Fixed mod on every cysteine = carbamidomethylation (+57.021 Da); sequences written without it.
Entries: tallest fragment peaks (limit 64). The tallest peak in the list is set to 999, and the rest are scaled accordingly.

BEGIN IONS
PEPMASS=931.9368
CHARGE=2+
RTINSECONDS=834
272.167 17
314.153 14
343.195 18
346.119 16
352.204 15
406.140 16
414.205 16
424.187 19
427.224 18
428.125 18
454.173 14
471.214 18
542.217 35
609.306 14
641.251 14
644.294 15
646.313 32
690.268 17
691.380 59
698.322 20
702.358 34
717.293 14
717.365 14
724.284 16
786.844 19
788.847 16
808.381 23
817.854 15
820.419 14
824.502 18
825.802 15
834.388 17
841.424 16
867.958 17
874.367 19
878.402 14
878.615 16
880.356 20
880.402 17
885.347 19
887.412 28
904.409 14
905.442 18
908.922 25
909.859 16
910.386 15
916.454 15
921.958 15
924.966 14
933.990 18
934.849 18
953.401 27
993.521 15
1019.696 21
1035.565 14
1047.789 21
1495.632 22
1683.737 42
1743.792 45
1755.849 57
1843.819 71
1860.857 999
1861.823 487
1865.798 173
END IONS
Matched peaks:
y2 +PR 272.167
y6 691.380
b7 542.217
y3-17 352.204
b9-18 724.284
b12-18 953.401
Best match: GPGTGGDEASAAGGSPPQPPR
Conf.: 60%
Alternatives: something unlisted (40%)

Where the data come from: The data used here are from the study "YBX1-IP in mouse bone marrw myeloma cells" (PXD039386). Species of origin: Mus musculus. Conditions of this sample: material: bone marrow myeloma cells; treatment: immunoprecipitation with anti-YBX1 antibody; extract: YBX1 immunoprecipitate, in-gel trypsin digest. Protease used: trypsin. Instrument and fragmentation method: Q Exactive HF, CID.